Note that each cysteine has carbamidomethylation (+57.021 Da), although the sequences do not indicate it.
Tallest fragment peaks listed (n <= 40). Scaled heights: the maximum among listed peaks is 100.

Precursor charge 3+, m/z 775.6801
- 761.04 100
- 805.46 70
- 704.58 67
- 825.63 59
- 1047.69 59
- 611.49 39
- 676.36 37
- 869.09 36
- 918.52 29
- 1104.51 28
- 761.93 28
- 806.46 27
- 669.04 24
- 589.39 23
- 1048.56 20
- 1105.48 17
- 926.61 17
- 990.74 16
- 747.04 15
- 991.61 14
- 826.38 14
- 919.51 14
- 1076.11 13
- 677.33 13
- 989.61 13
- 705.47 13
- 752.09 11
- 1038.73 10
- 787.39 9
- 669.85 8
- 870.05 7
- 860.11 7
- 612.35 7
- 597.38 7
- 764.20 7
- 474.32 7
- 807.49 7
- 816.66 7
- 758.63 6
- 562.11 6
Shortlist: {"YDRPCAAACGVDAIESDELGR": "near certain"}
PTMs: only the fixed ones
Calculated monoisotopic mass: 2324.0161 Da
Precursor mass error: +1.0 ppm
Precursor neutral mass: 2324.018 Da
Order taken from the database: Y1-G10, E18-L19
Peak labels: 474.32 = y4+ | 562.11 = b10++ | 589.39 = y5+ | 611.49 = b11++ | 669.04 = b12++ | 676.36 = y6+ | 677.33 = y6+ isotope | 704.58 = b13++ | 752.09 = b14-H2O++ | 761.04 = b14++ | 787.39 = y7-H2O+ | 805.46 = y7+ | 816.66 = b15-H2O++ | 825.63 = b15++ | 860.11 = b16-H2O++ | 869.09 = b16++ | 918.52 = y8+ | 919.51 = y8+ isotope | 926.61 = b17++ | 989.61 = y9+ | 1038.73 = b19-H2O++ | 1047.69 = b19++ | 1076.11 = b20++ | 1104.51 = y10+ or b10-H2O+

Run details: The sample was taken from Eubacterium limosum. Conditions of this sample: strain: ATCC 8486; genome: CP019962.1; material: cells; treatment: gamma-butyrobetaine as growth substrate; dose: 50 mM; medium: defined anaerobic low salt medium. Digestion protease: trypsin. MS used: Orbitrap Fusion. Fragment masses are of low resolution, good to about 0.5 m/z.